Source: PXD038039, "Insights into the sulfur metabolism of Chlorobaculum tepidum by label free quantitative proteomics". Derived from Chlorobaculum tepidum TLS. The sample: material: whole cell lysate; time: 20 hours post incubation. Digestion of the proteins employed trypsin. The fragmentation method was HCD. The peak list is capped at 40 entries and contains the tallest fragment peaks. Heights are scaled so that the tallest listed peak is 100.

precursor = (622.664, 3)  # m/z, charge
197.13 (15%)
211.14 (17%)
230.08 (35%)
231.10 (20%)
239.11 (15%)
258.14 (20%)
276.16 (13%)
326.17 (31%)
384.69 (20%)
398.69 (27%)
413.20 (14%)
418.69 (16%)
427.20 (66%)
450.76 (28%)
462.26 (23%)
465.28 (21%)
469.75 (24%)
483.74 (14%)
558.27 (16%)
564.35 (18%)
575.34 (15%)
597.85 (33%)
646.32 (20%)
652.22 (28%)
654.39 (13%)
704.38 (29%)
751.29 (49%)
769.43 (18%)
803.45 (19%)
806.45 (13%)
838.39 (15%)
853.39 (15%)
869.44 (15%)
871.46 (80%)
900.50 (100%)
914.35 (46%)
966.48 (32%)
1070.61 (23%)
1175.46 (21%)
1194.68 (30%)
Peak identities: 900.50 y8, 427.20 b8(2+), 966.48 b9, 326.17 internal PVE, 704.38 y6, 450.76 y8(2+), 398.69 b7(2+), 462.26 y4, 1070.61 y10, 646.32 b12(2+), 258.14 y2-H2O, 803.45 y7, 211.14 internal LP, 418.69 b8-NH3(2+), 558.27 b5, 853.39 b8, 239.11 internal TH, 869.44 y16(2+), 575.34 y5, 197.13 internal PV, 483.74 b9(2+), 276.16 y2
Best candidate: KAGWDTHGLPVEISVEK
Conf.: high, 99%
Next best: none found
Modifications: none; Molecular formula: C84H132N22O26; Matched intensity: 53%; Backbone bonds with an ion: 10 of 16; Species: Chlorobaculum tepidum; Order not shown by the fragments: A2-D5, T6-H7, S14-V15, E16-K17